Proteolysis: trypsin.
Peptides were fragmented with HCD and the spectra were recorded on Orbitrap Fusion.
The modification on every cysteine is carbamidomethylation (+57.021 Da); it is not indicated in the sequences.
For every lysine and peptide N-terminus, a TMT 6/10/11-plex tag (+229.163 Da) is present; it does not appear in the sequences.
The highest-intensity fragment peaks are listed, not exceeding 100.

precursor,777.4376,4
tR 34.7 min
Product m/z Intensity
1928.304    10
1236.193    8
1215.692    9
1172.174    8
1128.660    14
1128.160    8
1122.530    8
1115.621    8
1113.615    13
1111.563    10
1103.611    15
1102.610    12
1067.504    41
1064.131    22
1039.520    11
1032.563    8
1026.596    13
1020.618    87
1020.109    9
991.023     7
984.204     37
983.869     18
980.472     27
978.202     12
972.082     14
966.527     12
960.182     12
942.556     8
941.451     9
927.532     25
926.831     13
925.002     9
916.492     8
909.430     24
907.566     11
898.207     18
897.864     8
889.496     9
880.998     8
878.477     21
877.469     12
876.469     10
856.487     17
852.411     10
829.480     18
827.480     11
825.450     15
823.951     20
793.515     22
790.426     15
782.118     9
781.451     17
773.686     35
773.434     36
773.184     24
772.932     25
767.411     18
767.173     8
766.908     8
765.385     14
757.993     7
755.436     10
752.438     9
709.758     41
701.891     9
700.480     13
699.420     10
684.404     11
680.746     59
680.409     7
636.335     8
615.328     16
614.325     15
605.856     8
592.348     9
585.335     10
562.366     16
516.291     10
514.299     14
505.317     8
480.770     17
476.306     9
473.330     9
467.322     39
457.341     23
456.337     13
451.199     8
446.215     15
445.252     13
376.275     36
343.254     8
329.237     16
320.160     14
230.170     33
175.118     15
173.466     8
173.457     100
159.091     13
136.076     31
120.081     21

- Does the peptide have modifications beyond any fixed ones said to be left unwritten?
  No, none.

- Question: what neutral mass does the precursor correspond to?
  Mass (neutral) 3105.721 Da, computed as (m/z − 1.00728) × 4.

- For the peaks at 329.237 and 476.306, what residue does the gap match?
  The gap amounts to 147.069; the matching residue is phenylalanine (F) at residue mass 147.068.

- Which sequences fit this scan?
  #1 VFCESGASPEEVADKVLNAIKR (high, 99%)

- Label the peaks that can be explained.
  y14^2 at 1020.618 | y14^3 at 680.746 | b8 at 1067.504 | y15^3 at 709.758 | y8^3 at 467.322 | parent-17^4+i at 773.434 | parent-17^4+2i at 773.686 | whole tag at 230.170 | b7 at 980.472 | parent-18^4 at 772.932 | parent-17^4 at 773.184 | b6 at 909.430 | y10^2 at 793.515 | y15^2 at 1064.131 | Imm-F at 120.081 | y18^3 at 781.451 | b1 at 329.237 | y11^3 at 562.366 | y1 at 175.118 | y17^2+i at 1128.660 | y13^2 at 972.082 | b4 at 765.385 | y21^3 at 926.831 | y8^2 at 700.480 | b21^3 at 978.202 | y12^2 at 907.566 | b5 at 852.411 | b2 at 476.306 | y17^3 at 752.438 | b3 at 636.335 | y19^2 at 1236.193 | y17^2 at 1128.160 | y9^2 at 757.993

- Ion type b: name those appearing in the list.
  b1, b2, b3, b4, b5, b6, b7, b8 and b21.

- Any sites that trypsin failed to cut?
  2; cleavage was missed after K15 and K21.

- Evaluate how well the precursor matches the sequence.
  Error in ppm: +3.6 (calculated m/z 777.4348).

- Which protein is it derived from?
  Threonine synthase-like 1 (THNSL1, Q8IYQ7), residues 201 to 222.